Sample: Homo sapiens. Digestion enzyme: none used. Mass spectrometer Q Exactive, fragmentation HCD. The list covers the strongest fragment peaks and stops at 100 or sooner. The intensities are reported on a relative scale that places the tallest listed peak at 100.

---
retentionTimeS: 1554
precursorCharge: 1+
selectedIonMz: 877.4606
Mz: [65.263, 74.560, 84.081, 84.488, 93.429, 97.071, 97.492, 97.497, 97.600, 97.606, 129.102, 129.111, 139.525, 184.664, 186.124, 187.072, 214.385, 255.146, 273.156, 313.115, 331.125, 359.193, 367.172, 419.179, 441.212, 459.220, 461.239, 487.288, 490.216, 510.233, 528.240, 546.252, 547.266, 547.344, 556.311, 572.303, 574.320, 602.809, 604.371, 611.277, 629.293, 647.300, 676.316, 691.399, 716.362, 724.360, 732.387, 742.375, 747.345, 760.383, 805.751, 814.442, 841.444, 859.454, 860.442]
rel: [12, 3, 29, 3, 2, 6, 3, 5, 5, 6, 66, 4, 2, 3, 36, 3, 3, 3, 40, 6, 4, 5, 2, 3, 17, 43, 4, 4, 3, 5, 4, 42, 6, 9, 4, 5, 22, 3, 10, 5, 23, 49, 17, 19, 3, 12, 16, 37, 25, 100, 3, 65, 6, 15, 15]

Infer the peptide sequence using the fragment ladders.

Taking the precursor at m/z 877.4606 with its charge of 1+, we get a neutral mass of 876.453 Da.

y series, C-terminal end first, starting from the mass of water plus a proton (19.018):
y? 547.344: +528.326 = unidentified residues
y? 604.371: +57.027 = G
y? 691.399: +87.028 = S
What is left from the last y ion to MH+: 186.06 = tentatively W, or A + D, or E + G, order unknown

The b ladder begins at 1.007 (a proton) and is read from the N-terminus:
b? 187.072: +186.065 = tentatively W, or A + D, or E + G, order unknown
b? 331.125: +144.053 = tentatively G + S, order unknown
b? 459.220: +128.095 = K
b? 546.252: +87.032 = S
b? 647.300: +101.048 = T
b? 760.383: +113.083 = L/I
From the last b ion to the whole peptide (MH+, less water): 99.07 = V

These steps get as far as [gap 186.065]SGKSTLV, leaving the gaps open. Read L as L or I.

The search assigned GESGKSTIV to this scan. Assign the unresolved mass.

Gap 186.065 -> GE (186.064)
The peptide's calculated mass is 876.455 Da.

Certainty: firm, 99%
Assignments: Imm-K-17 (84.081); internal-GK (186.124); b2 (187.072); internal-SGK-18 (255.146); internal-SGK (273.156); b4-18 (313.115); b4 (331.125); b5-18 (441.212); b5 (459.220); b6-18 (528.240); b6 (546.252); y5 (547.344); y6 (604.371); b7-18 (629.293); b7 (647.300); y7 (691.399); a8 (732.387); b8-18 (742.375); b8 (760.383); p-18 (859.454); p-17 (860.442)